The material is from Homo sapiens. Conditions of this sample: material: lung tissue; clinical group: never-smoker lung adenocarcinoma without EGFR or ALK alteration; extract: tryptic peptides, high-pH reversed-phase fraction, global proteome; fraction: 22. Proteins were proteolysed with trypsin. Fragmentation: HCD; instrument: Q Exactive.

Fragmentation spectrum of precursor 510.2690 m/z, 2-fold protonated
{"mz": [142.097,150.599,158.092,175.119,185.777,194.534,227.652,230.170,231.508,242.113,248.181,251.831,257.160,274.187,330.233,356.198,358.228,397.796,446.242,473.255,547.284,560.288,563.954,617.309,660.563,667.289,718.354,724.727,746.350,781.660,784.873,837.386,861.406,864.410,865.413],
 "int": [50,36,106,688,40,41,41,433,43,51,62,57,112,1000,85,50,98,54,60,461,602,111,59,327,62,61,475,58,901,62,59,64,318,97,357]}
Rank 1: [TMT6plex]-QDSGEVR
ID confidence: 99%
Also possible: -
Modified residues: a TMT 6/10/11-plex tag on the N-terminus | Molecular formula: C38[13C]4H71N12[15N]O16 | Monoisotopic mass: 1018.5246 Da | Precursor error: -1.2 ppm | Explained intensity: 75% | Bond coverage: 6 of 6 | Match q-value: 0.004 | Species: Homo sapiens | Termini: one end was not made by the enzyme | Residues whose order the peaks leave open: none
Identified fragments:
158.092,y(1)-NH3
175.119,y(1)
230.170,cleaved tag
257.160,y(2)-NH3
274.187,y(2)
330.233,a(1)
358.228,b(1)
473.255,b(2)
547.284,y(5)
560.288,b(3)
617.309,b(4)
718.354,a(5)
746.350,b(5)